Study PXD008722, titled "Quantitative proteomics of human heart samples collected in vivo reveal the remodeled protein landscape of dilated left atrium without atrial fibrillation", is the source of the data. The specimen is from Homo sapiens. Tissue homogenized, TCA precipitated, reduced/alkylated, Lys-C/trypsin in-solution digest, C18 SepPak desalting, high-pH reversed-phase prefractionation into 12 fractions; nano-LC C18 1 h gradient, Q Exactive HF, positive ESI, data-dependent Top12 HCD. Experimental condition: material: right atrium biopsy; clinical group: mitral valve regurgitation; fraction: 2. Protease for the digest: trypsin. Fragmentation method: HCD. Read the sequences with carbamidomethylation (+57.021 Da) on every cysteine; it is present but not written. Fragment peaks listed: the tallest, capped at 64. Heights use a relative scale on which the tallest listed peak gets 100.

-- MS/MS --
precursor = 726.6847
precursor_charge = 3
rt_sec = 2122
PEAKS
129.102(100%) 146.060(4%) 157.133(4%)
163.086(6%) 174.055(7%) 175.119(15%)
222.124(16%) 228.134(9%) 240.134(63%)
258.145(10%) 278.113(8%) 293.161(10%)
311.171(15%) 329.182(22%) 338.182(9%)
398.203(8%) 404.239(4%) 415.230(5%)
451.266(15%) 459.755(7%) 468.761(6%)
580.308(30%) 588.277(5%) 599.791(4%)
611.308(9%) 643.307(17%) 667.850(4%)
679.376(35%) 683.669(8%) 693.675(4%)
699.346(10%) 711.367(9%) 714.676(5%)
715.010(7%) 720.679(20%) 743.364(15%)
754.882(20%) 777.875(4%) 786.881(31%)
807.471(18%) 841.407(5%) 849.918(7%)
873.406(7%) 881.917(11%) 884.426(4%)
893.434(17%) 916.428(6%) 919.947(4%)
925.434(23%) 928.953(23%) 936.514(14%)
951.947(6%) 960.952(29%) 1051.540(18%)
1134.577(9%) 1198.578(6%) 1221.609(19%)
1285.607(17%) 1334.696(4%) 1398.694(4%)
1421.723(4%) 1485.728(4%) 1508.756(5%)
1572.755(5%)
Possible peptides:
  EKASW(+3.99)SSLSM(+15.99)DEKVELYR: 90%
Mods: oxidation to kynurenine on W5 and oxidation on M10; Calculated mass: 2177.0310 Da; Explained intensity: 76%; Backbone bonds with an ion: 17 of 17; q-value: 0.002; Protein: Cytochrome c oxidase subunit 4 isoform 1, mitochondrial (COX4I1, P13073); Measured neutral mass: 2177.032 Da; Order not shown by the fragments: none
Marked peaks: 240.134 b2-18, 679.376 y5, 786.881 y13^2, 580.308 y4, 960.952 y16^2, 925.434 y15^2, 928.953 y16-64^2, 329.182 b3, 754.882 y13-64^2, 720.679 prec-18^3, 1221.609 y10-64, 1051.540 y8, 807.471 y6, 643.307 y10^2, 893.434 b8, 1285.607 y10, 451.266 y3, 311.171 b3-18, 743.364 y12^2, 175.119 y1, 936.514 y7, 881.917 y14^2, 258.145 b2, 1134.577 y9-64, 711.367 y12-64^2, 611.308 y10-64^2, 338.182 y2, 398.203 b4-18, 278.113 internal-SW(+3.99), 683.669 y17^3, 873.406 y14-17^2, 849.918 y14-64^2, 459.755 y7-18^2, 1198.578 y9, 916.428 y15-18^2, 468.761 y7^2, 951.947 y16-18^2, 588.277 b5-18, 1572.755 y13, 1508.756 y13-64, 1421.723 y12-64, 599.791 y9^2, 1334.696 y11-64, 1485.728 y12, 777.875 y13-18^2, 404.239 y6^2, 1398.694 y11